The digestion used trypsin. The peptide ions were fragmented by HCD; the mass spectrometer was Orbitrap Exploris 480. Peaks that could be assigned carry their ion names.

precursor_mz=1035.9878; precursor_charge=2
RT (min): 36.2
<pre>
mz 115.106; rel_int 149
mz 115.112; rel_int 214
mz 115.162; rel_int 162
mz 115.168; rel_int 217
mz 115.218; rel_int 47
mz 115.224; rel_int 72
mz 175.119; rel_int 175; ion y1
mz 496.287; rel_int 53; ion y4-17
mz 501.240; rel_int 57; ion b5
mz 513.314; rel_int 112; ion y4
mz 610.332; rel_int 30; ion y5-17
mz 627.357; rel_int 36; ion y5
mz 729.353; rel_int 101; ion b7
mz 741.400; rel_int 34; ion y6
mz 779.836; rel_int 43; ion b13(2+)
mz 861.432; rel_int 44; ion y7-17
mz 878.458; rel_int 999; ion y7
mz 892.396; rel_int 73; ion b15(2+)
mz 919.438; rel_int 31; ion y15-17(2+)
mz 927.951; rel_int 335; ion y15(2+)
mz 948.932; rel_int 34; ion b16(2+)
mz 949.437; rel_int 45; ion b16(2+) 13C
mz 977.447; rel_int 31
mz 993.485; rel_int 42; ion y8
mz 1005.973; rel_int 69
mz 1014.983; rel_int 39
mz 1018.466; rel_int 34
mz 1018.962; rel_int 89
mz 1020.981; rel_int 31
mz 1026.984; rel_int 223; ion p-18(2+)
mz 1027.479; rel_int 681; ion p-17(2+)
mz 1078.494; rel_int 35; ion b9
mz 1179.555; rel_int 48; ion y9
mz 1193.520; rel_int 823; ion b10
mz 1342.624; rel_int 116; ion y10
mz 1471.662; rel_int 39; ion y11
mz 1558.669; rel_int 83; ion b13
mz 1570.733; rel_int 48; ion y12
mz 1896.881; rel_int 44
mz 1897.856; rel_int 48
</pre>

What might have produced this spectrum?
SEAGRVEYWDHNNPQIR (high)

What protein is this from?
Cruciferin CRU1 (CRU1, P33525, Brassica napus), residues 53 to 69; the same sequence is also encoded elsewhere (other genes: 6).

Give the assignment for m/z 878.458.
The peak at m/z 878.458 is y7: the last 7 residues (HNNPQIR), charge 1+.